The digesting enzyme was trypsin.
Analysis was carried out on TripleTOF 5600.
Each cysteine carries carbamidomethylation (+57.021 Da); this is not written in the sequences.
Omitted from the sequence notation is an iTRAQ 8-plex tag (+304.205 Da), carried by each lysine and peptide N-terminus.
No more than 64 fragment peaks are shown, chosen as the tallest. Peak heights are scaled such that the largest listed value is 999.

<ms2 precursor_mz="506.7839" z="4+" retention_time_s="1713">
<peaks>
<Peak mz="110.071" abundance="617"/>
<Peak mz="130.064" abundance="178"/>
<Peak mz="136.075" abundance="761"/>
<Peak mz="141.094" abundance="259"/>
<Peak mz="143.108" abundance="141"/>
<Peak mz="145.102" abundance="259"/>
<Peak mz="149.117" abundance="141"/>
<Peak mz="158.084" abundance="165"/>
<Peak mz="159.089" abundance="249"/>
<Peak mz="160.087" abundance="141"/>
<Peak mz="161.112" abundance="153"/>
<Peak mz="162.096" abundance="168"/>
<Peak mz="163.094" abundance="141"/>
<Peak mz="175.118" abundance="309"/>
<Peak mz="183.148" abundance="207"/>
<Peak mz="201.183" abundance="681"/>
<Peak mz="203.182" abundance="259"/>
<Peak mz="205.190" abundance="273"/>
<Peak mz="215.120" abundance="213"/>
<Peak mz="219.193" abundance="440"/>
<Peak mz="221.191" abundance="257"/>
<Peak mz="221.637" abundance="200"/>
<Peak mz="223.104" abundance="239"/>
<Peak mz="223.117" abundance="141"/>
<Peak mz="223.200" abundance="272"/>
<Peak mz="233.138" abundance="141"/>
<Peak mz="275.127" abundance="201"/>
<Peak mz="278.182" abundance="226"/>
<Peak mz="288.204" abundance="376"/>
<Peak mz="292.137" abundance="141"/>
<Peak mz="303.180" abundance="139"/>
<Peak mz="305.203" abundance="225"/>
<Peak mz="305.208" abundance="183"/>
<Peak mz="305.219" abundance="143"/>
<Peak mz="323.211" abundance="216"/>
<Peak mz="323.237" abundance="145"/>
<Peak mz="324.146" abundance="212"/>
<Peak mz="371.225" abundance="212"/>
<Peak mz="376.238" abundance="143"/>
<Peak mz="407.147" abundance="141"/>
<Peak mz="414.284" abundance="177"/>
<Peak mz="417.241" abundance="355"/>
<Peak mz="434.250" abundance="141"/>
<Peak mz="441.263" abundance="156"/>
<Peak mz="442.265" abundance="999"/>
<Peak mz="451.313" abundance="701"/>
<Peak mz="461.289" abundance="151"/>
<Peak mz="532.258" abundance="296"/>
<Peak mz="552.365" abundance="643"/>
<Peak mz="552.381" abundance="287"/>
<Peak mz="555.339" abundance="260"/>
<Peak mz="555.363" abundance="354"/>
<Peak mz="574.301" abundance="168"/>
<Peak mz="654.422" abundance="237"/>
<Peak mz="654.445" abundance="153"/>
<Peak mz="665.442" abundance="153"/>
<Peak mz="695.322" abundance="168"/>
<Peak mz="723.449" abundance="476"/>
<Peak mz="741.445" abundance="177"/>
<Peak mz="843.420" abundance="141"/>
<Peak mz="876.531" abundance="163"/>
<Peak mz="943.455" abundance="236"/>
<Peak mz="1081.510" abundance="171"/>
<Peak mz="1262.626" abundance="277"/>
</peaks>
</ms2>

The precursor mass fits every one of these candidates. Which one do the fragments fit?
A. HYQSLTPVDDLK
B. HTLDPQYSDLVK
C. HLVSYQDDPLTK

Answer: C, HLVSYQDDPLTK. Tally of matched b and y ions: 3 for A, 3 for B and 12 for C.

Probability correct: 99%
Fragment matches: {"110.071": "imm. H", "136.075": "imm. Y", "221.637": "b1++", "278.182": "b2++", "305.208": "whole tag", "371.225": "b4++", "414.284": "a1+", "442.265": "b1+", "451.313": "y1+", "552.365": "y2+", "555.363": "b2+", "574.301": "b7++", "654.422": "b3+", "665.442": "y3+", "723.449": "b4-H2O+", "741.445": "b4+", "1262.626": "b8+"}